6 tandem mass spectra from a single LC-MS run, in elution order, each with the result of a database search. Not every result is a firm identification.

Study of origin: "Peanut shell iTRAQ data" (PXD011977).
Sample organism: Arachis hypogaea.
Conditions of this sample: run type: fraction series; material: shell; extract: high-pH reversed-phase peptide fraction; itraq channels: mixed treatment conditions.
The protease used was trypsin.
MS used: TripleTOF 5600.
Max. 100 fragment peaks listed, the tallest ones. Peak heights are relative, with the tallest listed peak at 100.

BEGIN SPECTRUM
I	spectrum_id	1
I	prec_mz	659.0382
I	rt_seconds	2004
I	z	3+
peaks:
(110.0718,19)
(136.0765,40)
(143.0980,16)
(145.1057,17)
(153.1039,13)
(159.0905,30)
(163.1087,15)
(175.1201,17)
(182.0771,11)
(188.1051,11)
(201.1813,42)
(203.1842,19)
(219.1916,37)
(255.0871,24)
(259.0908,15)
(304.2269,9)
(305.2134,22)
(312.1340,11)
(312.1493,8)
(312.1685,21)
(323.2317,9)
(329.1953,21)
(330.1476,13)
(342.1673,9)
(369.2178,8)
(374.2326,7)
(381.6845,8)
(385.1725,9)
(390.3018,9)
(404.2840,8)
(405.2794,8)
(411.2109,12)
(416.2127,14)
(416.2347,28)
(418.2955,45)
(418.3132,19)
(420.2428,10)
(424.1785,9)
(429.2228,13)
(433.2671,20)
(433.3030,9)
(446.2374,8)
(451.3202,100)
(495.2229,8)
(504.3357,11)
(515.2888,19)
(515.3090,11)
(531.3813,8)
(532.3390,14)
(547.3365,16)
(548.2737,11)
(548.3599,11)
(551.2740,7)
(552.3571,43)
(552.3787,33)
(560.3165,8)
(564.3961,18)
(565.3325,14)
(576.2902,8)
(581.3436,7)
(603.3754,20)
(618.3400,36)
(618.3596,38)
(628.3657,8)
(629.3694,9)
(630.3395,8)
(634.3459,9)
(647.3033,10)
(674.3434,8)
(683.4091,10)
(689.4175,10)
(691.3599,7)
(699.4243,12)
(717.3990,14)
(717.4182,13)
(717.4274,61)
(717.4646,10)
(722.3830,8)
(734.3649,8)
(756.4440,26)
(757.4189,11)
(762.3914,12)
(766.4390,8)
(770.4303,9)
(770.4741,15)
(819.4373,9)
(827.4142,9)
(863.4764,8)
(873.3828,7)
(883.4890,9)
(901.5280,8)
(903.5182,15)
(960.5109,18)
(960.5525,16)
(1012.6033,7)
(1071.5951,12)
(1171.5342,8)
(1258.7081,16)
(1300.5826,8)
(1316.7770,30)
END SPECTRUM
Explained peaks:
ion	m/z
y1 +R	175.12
y3 +PG	329.20
y5 +VS	515.29
y6 +L	628.37
y7 +A	699.42
y8 +G	756.44
y9 +F	903.52
y10 +G	960.51
b1 +(+304.21)-Q	433.27
b3 +AN	618.36
b4 +V	717.42
b8	1071.60
y3-17	312.17
b6-18	883.49
a1	405.28
whole tag	305.21
y6 M+1	629.37
Assignment: (+304.21)-QANVPSLGFGALVSPGR picked at isotope +1 [99%]
Mods: an iTRAQ 8-plex tag on the N-terminus | Calculated monoisotopic mass: 1973.1001 Da

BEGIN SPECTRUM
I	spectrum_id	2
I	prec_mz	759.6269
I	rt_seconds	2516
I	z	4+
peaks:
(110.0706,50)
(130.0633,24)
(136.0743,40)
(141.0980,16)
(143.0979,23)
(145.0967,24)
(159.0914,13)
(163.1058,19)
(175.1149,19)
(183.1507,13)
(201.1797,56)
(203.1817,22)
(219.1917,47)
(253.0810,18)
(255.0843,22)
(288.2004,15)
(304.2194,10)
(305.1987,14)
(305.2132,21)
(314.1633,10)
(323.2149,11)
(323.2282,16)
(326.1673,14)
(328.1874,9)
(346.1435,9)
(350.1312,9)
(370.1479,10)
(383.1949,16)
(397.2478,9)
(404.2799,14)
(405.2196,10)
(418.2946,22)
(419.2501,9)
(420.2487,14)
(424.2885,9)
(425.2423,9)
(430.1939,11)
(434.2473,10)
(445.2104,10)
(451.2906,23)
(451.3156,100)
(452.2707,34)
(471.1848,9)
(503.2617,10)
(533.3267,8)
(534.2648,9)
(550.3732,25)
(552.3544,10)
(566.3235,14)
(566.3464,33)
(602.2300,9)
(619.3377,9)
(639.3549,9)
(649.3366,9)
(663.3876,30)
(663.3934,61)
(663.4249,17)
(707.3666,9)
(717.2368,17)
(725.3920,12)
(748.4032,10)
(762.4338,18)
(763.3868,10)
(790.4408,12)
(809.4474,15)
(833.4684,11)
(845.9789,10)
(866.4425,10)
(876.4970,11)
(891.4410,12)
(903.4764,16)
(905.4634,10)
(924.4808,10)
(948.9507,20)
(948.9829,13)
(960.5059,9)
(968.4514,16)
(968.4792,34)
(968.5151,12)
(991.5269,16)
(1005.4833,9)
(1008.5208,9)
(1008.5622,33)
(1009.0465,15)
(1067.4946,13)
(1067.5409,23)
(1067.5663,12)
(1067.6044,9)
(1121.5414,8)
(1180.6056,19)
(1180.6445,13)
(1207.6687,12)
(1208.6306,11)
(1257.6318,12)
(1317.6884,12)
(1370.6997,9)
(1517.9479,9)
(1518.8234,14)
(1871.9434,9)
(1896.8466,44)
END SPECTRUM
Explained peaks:
ion	m/z
y1 +K(+304.21)	451.32
y2 +D	566.35
y3 +P	663.39
y6 +SSS	924.48
b3 +(+304.21)-FWS	725.39
b5 +EN	968.48
b6 +V	1067.54
b7 +I	1180.64
b8 +H	1317.69
b12^2	891.44
b13 +D	1896.85
b13^2	948.95
b14^2 +L	1005.48
y7-17	1008.52
a1	424.29
internal SENV	430.19
Imm-H	110.07
Imm-W	159.09
whole tag	305.21
Assignment: (+304.21)-FWSENVIHSDFDDLTSSSPDK(+304.21) picked at isotope +1 [99%]
Mods: an iTRAQ 8-plex tag on the N-terminus and an iTRAQ 8-plex tag on K21 | Calculated monoisotopic mass: 3033.4817 Da

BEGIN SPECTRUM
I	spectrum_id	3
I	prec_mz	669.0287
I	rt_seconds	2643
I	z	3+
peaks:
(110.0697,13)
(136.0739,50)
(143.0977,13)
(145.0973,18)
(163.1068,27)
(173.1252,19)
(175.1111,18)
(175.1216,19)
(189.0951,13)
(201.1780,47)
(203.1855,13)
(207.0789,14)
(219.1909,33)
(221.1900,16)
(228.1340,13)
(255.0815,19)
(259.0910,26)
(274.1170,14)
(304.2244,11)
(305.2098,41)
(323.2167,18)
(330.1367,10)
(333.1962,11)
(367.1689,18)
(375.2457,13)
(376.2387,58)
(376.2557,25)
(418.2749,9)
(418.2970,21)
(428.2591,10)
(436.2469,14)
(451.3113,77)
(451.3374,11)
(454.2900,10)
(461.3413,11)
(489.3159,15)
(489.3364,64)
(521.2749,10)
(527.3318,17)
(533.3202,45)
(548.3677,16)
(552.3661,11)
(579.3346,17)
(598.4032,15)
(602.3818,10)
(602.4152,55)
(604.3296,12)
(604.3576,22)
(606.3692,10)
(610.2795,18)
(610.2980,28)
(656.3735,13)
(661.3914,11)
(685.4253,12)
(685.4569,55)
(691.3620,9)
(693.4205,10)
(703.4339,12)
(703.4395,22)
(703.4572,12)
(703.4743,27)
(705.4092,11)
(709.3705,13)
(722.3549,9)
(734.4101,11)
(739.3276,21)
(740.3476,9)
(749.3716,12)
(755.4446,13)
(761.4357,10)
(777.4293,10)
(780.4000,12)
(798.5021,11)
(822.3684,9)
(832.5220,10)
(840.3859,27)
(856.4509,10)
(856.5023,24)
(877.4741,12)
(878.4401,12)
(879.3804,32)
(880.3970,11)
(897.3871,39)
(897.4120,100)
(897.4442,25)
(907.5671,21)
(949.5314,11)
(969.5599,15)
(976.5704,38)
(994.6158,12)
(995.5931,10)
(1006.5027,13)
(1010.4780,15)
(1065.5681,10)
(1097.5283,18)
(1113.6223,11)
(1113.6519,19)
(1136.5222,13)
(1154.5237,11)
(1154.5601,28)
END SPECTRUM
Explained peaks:
ion	m/z
y1 +R	175.12
y5	610.30
y6 +E	739.33
y7 +T	840.39
y8 +G	897.41
y9 +I	1010.48
y10 +S	1097.53
y11 +G	1154.56
b1 +(+304.21)-A	376.26
b2 +L	489.34
b3 +L	602.42
b4 +T	703.46
b6 +FG	907.57
y7-18	822.37
y8-18	879.38
y8-17	880.40
y11-18	1136.52
y14-18^2	749.37
b4-18	685.46
b5-18	832.52
b7-18	976.57
a2	461.34
Assignment: (+304.21)-ALLTFGSIGTEFNSSR picked at isotope +1 [99%]
Mods: an iTRAQ 8-plex tag on the N-terminus | Calculated monoisotopic mass: 2003.0631 Da

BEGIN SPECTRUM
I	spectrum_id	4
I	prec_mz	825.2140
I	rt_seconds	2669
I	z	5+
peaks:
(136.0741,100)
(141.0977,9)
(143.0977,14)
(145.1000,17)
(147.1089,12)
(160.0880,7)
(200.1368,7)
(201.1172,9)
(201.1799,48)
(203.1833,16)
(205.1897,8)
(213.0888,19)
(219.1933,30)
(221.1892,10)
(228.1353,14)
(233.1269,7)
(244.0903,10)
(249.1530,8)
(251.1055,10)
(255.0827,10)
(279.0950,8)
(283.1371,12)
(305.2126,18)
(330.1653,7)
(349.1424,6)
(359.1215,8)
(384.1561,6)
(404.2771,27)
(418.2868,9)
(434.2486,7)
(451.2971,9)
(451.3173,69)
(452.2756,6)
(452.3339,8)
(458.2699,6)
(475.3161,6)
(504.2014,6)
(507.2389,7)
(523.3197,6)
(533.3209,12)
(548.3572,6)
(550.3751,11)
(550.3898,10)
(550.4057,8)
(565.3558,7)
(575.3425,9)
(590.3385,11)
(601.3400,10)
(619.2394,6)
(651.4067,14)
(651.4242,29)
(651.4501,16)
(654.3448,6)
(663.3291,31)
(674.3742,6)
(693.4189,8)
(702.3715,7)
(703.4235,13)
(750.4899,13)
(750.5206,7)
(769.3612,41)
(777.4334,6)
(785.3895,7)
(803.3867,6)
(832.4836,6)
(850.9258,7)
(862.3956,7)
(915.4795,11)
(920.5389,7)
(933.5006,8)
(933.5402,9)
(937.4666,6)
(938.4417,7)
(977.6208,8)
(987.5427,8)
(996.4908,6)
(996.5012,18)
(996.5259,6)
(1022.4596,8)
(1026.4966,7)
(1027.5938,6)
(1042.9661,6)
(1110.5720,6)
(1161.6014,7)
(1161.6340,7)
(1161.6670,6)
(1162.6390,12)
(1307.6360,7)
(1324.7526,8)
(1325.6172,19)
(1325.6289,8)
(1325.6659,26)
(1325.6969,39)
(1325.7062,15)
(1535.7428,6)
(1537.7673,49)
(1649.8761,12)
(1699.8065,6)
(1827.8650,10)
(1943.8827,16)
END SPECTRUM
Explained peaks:
ion	m/z
y1 +K(+304.21)	451.32
y2 +V	550.39
y3 +T	651.42
y4 +V	750.49
y6 +NL	977.62
b6	996.50
b9 +ITD	1325.67
b9^2	663.33
b11 +PD	1537.77
b11^2	769.36
b14 +YQN(+0.98)	1943.88
b9-18	1307.64
b16-17^2	1042.97
b29-17^2	1827.87
internal DIT	330.17
Imm-Y	136.07
whole tag	305.21
Assignment: (+304.21)-SFGREDITDPDYQN(+0.98)ASYVFYDENLNLVTVK(+304.21) [45%]; else (+304.21)-SFGREDITDPDYQNASYVFYDENLNLVTVK(+304.21) picked at isotope +1 [20%]; else (+304.21)-SFGREDITDPDYQ(+0.98)NASYVFYDENLNLVTVK(+304.21) [10%]; else (+304.21)-SFGREDITDPDYQNASYVFYDEN(+0.98)LNLVTVK(+304.21) [10%]

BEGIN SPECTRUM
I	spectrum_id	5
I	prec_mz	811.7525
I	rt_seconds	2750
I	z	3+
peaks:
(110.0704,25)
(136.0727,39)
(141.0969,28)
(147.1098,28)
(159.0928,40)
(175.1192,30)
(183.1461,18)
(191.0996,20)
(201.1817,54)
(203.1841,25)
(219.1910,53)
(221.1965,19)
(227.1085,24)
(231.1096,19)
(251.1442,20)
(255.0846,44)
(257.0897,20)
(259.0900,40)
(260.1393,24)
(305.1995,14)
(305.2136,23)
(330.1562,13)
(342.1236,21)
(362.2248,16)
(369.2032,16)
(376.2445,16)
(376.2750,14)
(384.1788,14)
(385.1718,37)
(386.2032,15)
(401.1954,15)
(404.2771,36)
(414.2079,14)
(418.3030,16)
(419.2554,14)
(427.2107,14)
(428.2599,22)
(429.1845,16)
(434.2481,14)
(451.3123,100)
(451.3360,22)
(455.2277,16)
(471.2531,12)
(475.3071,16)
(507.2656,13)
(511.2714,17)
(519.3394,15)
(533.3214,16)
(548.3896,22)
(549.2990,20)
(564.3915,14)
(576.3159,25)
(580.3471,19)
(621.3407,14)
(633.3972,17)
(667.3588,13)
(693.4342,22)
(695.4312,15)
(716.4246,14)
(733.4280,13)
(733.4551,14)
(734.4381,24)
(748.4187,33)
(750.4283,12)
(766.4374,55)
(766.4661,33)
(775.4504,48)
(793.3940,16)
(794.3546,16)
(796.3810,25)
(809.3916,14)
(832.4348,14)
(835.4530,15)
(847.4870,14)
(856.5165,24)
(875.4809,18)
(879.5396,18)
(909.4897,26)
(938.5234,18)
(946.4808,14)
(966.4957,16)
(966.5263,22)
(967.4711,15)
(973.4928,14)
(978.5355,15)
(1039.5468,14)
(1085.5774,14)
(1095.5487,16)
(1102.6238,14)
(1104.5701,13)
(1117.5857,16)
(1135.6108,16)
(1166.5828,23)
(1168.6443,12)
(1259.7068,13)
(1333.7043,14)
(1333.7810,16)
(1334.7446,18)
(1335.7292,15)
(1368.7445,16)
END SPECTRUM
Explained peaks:
ion	m/z
y1 +R	175.12
y7	796.38
y8 +I	909.49
y9 +G	966.50
y10 +E	1095.55
y11 +A	1166.58
b1 +(+304.21)-E	434.25
b4 +N(+0.98)LL	775.45
b5 +Y	938.52
b6 +T	1039.55
whole tag	305.21
Assignment: (+304.21)-EN(+0.98)LLYTEVAEGINSYGVTR [70%]

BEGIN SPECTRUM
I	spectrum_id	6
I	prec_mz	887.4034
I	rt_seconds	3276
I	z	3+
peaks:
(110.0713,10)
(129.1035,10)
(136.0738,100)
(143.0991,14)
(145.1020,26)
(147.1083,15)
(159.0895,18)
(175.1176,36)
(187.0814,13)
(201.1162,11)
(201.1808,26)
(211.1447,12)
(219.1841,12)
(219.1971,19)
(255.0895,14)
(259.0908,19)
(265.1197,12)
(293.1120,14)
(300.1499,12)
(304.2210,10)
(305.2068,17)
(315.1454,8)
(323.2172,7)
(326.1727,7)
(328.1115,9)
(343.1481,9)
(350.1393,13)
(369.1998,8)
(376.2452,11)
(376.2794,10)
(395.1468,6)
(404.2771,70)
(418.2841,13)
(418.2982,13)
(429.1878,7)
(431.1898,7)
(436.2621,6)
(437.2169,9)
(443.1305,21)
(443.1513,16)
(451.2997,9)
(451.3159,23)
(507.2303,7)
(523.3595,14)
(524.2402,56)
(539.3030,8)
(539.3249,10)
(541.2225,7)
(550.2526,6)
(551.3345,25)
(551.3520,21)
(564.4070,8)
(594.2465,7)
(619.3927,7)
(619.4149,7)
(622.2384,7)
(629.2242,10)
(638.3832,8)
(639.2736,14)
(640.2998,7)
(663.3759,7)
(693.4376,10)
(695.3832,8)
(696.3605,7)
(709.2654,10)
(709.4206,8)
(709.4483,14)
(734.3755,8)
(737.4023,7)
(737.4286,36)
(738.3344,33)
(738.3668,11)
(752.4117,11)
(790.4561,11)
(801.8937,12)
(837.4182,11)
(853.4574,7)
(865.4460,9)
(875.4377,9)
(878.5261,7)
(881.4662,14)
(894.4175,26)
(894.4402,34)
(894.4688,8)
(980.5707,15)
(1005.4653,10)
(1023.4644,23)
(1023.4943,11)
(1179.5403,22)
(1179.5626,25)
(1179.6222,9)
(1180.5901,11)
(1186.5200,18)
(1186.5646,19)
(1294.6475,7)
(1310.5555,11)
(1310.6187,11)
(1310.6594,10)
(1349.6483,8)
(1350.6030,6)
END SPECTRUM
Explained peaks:
ion	m/z
y1 +R	175.12
y3 +FD	437.22
y4 +S	524.24
y5 +D	639.27
y6 +V	738.33
y7 +V	837.42
y8 +G	894.44
y9 +E	1023.46
y10 +Y	1186.52
b1 +(+304.21)-V	404.28
b2 +F	551.35
b3 +W	737.43
b7	1179.56
b8 +M	1310.62
y5-17	622.24
y9-18	1005.47
a1	376.28
a2	523.36
a3	709.42
internal PDD	328.11
Imm-Y	136.07
Imm-W	159.09
Assignment: (+304.21)-VFWPDDDMYYEGVVDSFDR picked at isotope +1 [99%]
Mods: an iTRAQ 8-plex tag on the N-terminus | Calculated monoisotopic mass: 2658.1891 Da